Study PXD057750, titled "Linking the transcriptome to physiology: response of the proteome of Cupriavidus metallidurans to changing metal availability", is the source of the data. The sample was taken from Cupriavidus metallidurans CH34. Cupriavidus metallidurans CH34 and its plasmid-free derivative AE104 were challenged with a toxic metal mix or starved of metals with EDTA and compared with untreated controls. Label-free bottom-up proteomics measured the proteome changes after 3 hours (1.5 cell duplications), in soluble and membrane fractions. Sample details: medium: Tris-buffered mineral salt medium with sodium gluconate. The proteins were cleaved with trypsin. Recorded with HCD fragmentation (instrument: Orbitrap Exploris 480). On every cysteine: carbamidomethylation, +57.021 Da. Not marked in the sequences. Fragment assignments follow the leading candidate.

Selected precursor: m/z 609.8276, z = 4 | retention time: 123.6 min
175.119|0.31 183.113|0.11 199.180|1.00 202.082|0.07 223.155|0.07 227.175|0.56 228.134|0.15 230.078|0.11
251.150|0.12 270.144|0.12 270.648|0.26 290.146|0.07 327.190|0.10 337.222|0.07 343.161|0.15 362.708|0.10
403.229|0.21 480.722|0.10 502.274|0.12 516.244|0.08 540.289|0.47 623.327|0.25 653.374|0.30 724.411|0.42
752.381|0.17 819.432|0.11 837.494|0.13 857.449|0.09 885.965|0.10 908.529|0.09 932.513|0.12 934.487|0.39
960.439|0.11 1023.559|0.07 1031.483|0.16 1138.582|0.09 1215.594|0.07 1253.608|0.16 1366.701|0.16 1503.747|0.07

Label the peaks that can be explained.
y(1) +R (175.12) | y(2) +D (290.15) | y(3) +L (403.23) | y(4) +H (540.29) | y(4)²⁺ (270.65) | y(5) +L (653.37) | y(5)²⁺ (327.19) | y(6) +A (724.41) | y(6)²⁺ (362.71) | y(7) +L (837.49) | y(8) +A (908.53) | y(9) +D (1023.56) | y(10) +D (1138.58) | y(11) +D (1253.61) | y(12) +L (1366.70) | y(13) +H (1503.75) | y(13)²⁺ (752.38) | y(15)²⁺ +PL (857.45) | y(16)²⁺ +G (885.97) | y(17)²⁺ +P (934.49) | y(17)³⁺ (623.33) | b(2) +IL (227.18) | a(2) (199.18) | int. ND-CO (202.08) | int. LH-CO (223.16) | int. LN (228.13) | int. ND (230.08) | int. LH (251.15) | int. LND (343.16) | int. PGPLH (502.27)

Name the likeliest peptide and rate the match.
{"ILLNDPGPLHLDDDALALHLDR": "confident"}

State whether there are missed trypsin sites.
The peptide contains none.

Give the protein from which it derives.
Regulatory protein, TetR family (Rmet_0540, Q1LR00), residues 201 to 222.

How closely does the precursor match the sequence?
Calculated m/z 609.8275 implies an error of +0.2 ppm.